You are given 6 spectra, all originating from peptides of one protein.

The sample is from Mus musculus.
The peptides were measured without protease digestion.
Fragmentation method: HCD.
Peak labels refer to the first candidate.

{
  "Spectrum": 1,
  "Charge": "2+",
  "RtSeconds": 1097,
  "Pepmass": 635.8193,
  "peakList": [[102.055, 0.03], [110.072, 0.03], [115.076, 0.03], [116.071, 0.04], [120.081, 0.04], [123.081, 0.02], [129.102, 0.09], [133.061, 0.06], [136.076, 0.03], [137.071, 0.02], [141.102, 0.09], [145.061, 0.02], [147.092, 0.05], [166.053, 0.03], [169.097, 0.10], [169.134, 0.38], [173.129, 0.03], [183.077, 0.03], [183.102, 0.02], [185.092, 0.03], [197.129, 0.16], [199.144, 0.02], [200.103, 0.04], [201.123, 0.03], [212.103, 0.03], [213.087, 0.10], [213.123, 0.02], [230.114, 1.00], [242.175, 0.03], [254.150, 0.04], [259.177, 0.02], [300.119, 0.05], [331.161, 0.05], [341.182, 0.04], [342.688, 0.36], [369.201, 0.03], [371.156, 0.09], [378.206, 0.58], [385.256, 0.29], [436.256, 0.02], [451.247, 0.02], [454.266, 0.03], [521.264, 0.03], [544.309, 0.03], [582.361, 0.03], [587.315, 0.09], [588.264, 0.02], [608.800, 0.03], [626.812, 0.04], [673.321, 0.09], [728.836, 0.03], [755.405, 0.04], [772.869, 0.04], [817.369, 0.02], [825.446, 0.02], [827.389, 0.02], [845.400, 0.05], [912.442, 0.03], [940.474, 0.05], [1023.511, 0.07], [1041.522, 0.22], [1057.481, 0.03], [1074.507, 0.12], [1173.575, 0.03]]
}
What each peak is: 133.061 = y1 +N, 230.114 = y2 +P, 331.161 = y3 +T, 817.369 = y7, 1074.507 = y10 +GSL, 1173.575 = y11 +V, 197.129 = b2 +PV, 254.150 = b3 +G, 341.182 = b4 +S, 454.266 = b5 +L, 582.361 = b6 +K, 825.446 = b8 +NE, 940.474 = b9 +D, 1041.522 = b10 +T, 521.264 = b10^2+, 212.103 = y2-18, 213.087 = y2-17, 912.442 = y8-18, 1057.481 = y10-17, 436.256 = b5-18, 1023.511 = b10-18, 169.134 = a2, 626.812 = parent-18^2+, 145.061 = int(GS), 173.129 = int(SL-28), 201.123 = int(SL), 102.055 = imm E
Plausible peptides:
1) PVGSLKNEDTPN: very high

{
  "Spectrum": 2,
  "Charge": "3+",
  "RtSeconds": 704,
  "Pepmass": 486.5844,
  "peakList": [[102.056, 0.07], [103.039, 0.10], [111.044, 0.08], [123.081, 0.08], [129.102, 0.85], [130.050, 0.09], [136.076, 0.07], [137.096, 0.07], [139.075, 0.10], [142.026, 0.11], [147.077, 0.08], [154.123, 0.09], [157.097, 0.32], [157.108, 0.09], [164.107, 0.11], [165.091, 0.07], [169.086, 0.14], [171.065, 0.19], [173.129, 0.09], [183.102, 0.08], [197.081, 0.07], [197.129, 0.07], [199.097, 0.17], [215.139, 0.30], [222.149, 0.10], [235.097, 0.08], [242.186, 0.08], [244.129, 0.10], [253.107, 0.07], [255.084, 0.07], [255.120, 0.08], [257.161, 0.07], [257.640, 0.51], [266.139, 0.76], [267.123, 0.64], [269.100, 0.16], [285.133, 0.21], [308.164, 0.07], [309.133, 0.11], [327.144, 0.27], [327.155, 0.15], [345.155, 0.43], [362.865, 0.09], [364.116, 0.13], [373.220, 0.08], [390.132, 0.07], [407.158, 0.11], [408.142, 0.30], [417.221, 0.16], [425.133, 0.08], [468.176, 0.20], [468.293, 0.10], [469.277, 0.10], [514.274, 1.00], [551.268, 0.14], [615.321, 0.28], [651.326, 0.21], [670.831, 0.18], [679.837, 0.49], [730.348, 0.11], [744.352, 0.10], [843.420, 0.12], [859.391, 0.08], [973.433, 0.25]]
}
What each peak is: 147.077 = y1 +Q, 417.221 = y3 +NR, 514.274 = y4 +P, 257.640 = y4^2+, 615.321 = y5 +T, 308.164 = y5^2+, 730.348 = y6 +D, 859.391 = y7 +E, 973.433 = y8 +N, 551.268 = y9^2+ +K, 651.326 = y11^2+ +SL, 679.837 = y12^2+ +G, 157.097 = b2 +VG, 244.129 = b3 +S, 843.420 = b8, 130.050 = y1-17, 670.831 = y12-18^2+, 129.102 = a2, 242.186 = int(LK), 102.056 = imm E
Plausible peptides:
1) VGSLKNEDTPNRQ: very high

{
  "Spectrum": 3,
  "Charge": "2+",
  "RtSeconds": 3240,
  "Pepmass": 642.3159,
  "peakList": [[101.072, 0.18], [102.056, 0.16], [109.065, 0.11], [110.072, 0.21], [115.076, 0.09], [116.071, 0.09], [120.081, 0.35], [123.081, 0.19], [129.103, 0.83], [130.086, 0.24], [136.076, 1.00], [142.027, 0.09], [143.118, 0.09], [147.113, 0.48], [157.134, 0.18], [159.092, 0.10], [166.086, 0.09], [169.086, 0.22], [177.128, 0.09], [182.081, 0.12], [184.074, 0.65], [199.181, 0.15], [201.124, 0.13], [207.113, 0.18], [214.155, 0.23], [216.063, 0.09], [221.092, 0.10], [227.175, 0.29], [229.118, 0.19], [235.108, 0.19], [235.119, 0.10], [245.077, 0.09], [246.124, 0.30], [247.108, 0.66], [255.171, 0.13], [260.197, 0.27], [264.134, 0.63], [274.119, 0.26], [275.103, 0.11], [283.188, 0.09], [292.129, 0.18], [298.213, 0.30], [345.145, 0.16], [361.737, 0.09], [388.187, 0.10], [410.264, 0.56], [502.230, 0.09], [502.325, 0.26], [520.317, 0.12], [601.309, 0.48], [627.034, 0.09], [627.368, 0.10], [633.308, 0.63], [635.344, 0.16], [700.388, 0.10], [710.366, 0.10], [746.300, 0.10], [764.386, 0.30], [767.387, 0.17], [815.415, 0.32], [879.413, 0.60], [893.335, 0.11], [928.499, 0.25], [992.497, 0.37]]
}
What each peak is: 147.113 = y1 +K, 260.197 = y2 +L, 520.317 = y4 +M[Oxidation]L, 635.344 = y5 +D, 764.386 = y6 +E, 879.413 = y7 +D, 992.497 = y8 +L, 292.129 = b2 +QY, 129.103 = y1-18, 130.086 = y1-17, 700.388 = y6-64, 815.415 = y7-64, 928.499 = y8-64, 274.119 = b2-18, 275.103 = b2-17, 388.187 = b3-17, 502.230 = b4-18, 746.300 = b6-18, 893.335 = b7-18, 101.072 = a1, 264.134 = a2, 633.308 = parent-18^2+, 102.056 = imm E, 136.076 = imm Y
Plausible peptides:
1) QYLDEDM[Oxidation]LLK: very high

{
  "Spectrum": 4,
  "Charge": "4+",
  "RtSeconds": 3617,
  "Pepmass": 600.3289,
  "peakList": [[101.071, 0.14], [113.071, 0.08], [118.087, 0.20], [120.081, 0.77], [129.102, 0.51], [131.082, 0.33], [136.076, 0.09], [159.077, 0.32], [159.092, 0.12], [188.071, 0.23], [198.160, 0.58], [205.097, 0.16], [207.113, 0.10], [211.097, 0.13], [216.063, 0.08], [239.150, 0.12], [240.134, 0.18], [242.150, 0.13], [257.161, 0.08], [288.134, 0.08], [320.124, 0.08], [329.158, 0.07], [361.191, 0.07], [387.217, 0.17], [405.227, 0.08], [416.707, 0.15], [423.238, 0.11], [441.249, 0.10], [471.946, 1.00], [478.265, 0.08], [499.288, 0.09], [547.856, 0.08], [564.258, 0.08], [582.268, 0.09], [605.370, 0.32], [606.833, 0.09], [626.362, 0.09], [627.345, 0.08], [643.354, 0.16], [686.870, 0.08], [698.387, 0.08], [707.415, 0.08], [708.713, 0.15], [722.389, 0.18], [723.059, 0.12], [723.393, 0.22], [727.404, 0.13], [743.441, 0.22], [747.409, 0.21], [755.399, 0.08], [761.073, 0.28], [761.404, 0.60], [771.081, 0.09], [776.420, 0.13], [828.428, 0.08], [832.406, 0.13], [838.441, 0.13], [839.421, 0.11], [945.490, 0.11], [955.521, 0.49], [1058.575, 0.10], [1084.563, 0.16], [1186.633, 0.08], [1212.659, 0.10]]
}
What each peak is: 118.087 = y1 +V, 743.441 = y6, 955.521 = y8 +PD, 478.265 = y8^2+, 1084.563 = y9 +E, 1212.659 = y10 +K, 606.833 = y10^2+, 727.404 = y12^2+ +LQ, 698.387 = y17^3+, 747.409 = y18^3+ +F, 776.420 = y19^3+ +S, 159.077 = b2 +AS, 832.406 = b7, 416.707 = b7^2+, 945.490 = b8 +L, 1058.575 = b9 +L, 1186.633 = b10 +Q, 722.389 = b12^2+ +KE, 828.428 = b14^2+ +PD, 723.059 = b18^3+, 761.073 = b19^3+ +N, 288.134 = b3-18, 131.082 = a2, 242.150 = int(QL), 257.161 = int(QK), 499.288 = int(LQKE), 101.071 = imm Q, 120.081 = imm F, 723.393 = b18^3+ isotope, 761.404 = b19^3+ isotope
Plausible peptides:
1) ASFQRNQLLQKEPDLRLENV: very high

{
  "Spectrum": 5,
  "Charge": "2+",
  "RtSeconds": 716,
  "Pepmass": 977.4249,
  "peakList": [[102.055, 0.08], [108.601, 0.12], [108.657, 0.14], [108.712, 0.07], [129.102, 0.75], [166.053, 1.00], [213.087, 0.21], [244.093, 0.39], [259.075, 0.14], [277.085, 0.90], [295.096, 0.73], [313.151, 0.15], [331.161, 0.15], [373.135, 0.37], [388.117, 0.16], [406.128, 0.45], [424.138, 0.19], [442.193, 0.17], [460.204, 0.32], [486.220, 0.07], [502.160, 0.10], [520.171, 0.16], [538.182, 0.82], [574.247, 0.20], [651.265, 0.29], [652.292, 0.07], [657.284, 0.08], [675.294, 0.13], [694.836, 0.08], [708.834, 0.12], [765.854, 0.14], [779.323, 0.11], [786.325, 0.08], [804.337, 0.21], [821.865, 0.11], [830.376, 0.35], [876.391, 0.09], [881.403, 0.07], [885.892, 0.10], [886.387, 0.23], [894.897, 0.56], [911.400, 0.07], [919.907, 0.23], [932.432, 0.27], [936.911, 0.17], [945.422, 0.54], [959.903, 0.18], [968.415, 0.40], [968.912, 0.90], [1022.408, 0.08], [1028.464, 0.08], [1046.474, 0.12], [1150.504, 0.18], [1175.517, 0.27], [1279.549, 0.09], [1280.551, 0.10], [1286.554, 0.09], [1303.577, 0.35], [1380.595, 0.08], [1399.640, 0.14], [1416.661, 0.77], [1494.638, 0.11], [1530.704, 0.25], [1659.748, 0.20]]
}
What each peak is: 166.053 = y1 +M[Oxidation], 295.096 = y2 +E, 424.138 = y3 +E, 538.182 = y4 +N, 651.265 = y5 +I, 779.323 = y6 +Q, 1022.408 = y8 +NE, 1150.504 = y9 +K, 1279.549 = y10 +E, 1380.595 = y11 +T, 1494.638 = y12 +N, 876.391 = y14^2+ +KE, 919.907 = y15^2+ +S, 331.161 = b3 +DSK, 460.204 = b4 +E, 574.247 = b5 +N, 675.294 = b6 +T, 804.337 = b7 +E, 932.432 = b8 +K, 1046.474 = b9 +N, 1175.517 = b10 +E, 1303.577 = b11 +Q, 652.292 = b11^2+, 1416.661 = b12 +I, 708.834 = b12^2+, 1530.704 = b13 +N, 765.854 = b13^2+, 1659.748 = b14 +E, 830.376 = b14^2+, 894.897 = b15^2+ +E, 277.085 = y2-18, 406.128 = y3-18, 520.171 = y4-18, 911.400 = y15-17^2+, 313.151 = b3-18, 442.193 = b4-18, 657.284 = b6-18, 786.325 = b7-18, 1028.464 = b9-18, 1286.554 = b11-17, 1399.640 = b12-17, 821.865 = b14-17^2+, 885.892 = b15-18^2+, 886.387 = b15-17^2+, 945.422 = parent-64^2+, 968.415 = parent-18^2+, 968.912 = parent-17^2+, 244.093 = int(EN), 373.135 = int(NEE), 486.220 = int(INEE), 102.055 = imm E, 1280.551 = y10 isotope
Plausible peptides:
1) DSKENTEKNEQINEEM[Oxidation]: very high

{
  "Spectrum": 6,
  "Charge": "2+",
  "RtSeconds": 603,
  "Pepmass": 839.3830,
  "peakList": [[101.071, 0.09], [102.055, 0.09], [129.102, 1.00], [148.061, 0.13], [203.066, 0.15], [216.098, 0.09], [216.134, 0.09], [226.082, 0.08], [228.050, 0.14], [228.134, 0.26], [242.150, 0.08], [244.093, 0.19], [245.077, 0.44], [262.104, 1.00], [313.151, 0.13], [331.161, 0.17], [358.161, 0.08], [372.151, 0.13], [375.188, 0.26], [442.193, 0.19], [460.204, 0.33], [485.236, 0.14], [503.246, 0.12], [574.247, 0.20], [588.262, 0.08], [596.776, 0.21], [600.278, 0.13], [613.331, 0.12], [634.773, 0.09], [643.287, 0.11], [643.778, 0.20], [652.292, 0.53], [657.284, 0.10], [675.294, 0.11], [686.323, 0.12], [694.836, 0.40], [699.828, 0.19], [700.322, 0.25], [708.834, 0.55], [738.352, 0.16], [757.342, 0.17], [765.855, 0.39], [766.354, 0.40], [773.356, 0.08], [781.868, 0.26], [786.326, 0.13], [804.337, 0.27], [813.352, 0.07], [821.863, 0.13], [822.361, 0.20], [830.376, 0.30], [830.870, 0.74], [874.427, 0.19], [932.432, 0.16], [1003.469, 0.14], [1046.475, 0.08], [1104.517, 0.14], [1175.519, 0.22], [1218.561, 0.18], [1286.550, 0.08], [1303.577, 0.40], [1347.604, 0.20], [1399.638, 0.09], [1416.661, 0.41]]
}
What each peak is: 148.061 = y1 +E, 262.104 = y2 +N, 375.188 = y3 +I, 503.246 = y4 +Q, 874.427 = y7 +KNE, 1003.469 = y8 +E, 1104.517 = y9 +T, 1218.561 = y10 +N, 1347.604 = y11 +E, 738.352 = y12^2+ +K, 781.868 = y13^2+ +S, 203.066 = b2 +DS, 331.161 = b3 +K, 460.204 = b4 +E, 574.247 = b5 +N, 675.294 = b6 +T, 804.337 = b7 +E, 932.432 = b8 +K, 1046.475 = b9 +N, 1175.519 = b10 +E, 588.262 = b10^2+, 1303.577 = b11 +Q, 652.292 = b11^2+, 1416.661 = b12 +I, 708.834 = b12^2+, 765.855 = b13^2+ +N, 244.093 = y2-18, 245.077 = y2-17, 358.161 = y3-17, 485.236 = y4-18, 773.356 = y13-17^2+, 313.151 = b3-18, 442.193 = b4-18, 657.284 = b6-18, 786.326 = b7-18, 1286.550 = b11-17, 643.287 = b11-18^2+, 643.778 = b11-17^2+, 1399.638 = b12-17, 699.828 = b12-18^2+, 700.322 = b12-17^2+, 757.342 = b13-17^2+, 830.376 = parent-18^2+, 830.870 = parent-17^2+, 216.098 = int(NT), 216.134 = int(SK), 228.134 = int(IN), 242.150 = int(QI), 372.151 = int(NEQ), 101.071 = imm Q, 102.055 = imm E, 766.354 = b13^2+ isotope
Plausible peptides:
1) DSKENTEKNEQINE: very high

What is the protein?
Secretogranin-2 (Scg2, Q03517).

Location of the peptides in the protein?
ASFQRNQLLQKEPDLRLENV (28-47), DSKENTEKNEQINE (269-282), DSKENTEKNEQINEEM (269-284), PVGSLKNEDTPN (570-581), VGSLKNEDTPNRQ (571-583), QYLDEDMLLK (583-592).

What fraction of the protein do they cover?
59 of 617 amino acid residues (10%).